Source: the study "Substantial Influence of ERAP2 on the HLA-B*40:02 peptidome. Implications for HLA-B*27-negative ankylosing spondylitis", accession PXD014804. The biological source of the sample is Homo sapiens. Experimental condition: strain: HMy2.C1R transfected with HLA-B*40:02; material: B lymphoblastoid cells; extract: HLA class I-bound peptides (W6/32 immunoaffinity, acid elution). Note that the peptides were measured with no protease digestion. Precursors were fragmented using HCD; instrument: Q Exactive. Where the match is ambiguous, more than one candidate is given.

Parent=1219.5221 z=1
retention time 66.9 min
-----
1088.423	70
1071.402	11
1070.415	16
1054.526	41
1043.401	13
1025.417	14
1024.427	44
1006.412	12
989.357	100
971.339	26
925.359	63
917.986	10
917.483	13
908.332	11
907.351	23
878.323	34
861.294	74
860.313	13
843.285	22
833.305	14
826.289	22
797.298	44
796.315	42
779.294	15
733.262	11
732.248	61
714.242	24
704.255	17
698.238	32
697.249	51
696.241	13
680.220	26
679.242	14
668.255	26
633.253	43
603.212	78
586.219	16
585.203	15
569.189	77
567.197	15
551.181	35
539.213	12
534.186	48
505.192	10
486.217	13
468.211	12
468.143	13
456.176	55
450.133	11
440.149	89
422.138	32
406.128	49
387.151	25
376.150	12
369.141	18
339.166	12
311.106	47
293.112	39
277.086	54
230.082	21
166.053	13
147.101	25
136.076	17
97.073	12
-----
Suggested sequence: YEYM(ox)EEQVI, 99%
Mods: oxidation on M4; Elemental formula: C54H78N10O20S; Calculated monoisotopic mass: 1218.5115 Da; Intensity explained: 61%; Backbone bonds with an ion: 7 of 8; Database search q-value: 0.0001; Organism: Homo sapiens; Order taken from the database: Y1-E2
Labelled peaks:
136.076 immonium Y
293.112 b2
369.141 internal EEQ-H2O
387.151 internal EEQ
406.128 internal M(ox)EE
422.138 internal EYM(ox)-H2O
440.149 internal EYM(ox)
456.176 b3
486.217 internal EEQV
534.186 internal M(ox)EEQ
539.213 b4-CH4SO
569.189 internal EYM(ox)E
585.203 b4-H2O
603.212 b4
668.255 b5-CH4SO
704.255 a5
714.242 b5-H2O
732.248 b5
797.298 b6-CH4SO
833.305 a6
843.285 b6-H2O
861.294 b6
925.359 b7-CH4SO
971.339 b7-H2O
989.357 b7
1024.427 b8-CH4SO
1070.415 b8-H2O
1071.402 b8-NH3
1088.423 b8